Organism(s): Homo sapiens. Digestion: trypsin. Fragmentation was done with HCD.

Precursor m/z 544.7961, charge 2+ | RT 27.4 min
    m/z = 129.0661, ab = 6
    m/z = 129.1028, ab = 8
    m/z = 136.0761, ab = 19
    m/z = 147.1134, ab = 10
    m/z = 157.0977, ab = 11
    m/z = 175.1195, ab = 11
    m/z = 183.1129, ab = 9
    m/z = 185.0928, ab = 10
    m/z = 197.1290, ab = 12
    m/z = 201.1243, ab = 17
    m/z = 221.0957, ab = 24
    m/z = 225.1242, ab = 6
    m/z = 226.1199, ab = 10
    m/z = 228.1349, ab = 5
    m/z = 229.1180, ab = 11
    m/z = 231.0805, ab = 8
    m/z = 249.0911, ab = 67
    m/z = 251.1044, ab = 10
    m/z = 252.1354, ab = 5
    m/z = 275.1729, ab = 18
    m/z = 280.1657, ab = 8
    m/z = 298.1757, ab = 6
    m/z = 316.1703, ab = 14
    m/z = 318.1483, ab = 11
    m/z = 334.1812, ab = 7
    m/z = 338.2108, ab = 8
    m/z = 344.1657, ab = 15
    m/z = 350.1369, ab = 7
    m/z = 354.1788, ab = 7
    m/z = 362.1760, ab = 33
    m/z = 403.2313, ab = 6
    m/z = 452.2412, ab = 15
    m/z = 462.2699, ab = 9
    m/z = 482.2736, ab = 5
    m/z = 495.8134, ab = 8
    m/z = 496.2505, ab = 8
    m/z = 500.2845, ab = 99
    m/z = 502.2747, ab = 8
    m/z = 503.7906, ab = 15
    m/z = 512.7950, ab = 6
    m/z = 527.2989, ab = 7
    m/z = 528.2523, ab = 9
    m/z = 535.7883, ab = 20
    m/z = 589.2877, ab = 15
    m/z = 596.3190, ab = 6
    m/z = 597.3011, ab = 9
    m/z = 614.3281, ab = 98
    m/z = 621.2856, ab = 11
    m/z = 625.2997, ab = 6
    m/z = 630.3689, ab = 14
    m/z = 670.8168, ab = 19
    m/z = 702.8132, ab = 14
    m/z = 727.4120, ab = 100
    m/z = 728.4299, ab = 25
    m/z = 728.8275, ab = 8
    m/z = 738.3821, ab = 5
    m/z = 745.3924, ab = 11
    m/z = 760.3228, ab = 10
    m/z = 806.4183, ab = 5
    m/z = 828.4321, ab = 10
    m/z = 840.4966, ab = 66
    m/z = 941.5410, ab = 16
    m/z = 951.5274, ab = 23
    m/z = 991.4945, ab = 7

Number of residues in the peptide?
The peptide has 10 residues.

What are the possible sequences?
1. M(+15.99)TLINPQGAK | 99%

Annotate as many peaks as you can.
129.0661 internal GA, 129.1028 y1-H2O, 147.1134 y1, 185.0928 b2-CH4SO, 201.1243 y2-NH3, 221.0957 a2, 226.1199 internal PQ, 228.1349 internal IN, 231.0805 b2-H2O, 249.0911 b2, 275.1729 y3, 298.1757 b3-CH4SO, 334.1812 a3, 344.1657 b3-H2O, 354.1788 internal PQGA, 362.1760 b3, 403.2313 y4, 462.2699 y9-H2O++, 500.2845 y5, 512.7950 prec-CH4SO++, 535.7883 prec-H2O++, 597.3011 y6-NH3, 614.3281 y6, 727.4120 y7, 840.4966 y8, 941.5410 y9

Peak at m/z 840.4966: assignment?
Assignment for m/z 840.4966: y8, i.e. the last 8 residues (LINPQGAK), charge 1+.

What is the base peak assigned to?
At m/z 727.4120: y7, corresponding to the last 7 residues (INPQGAK), charge 1+.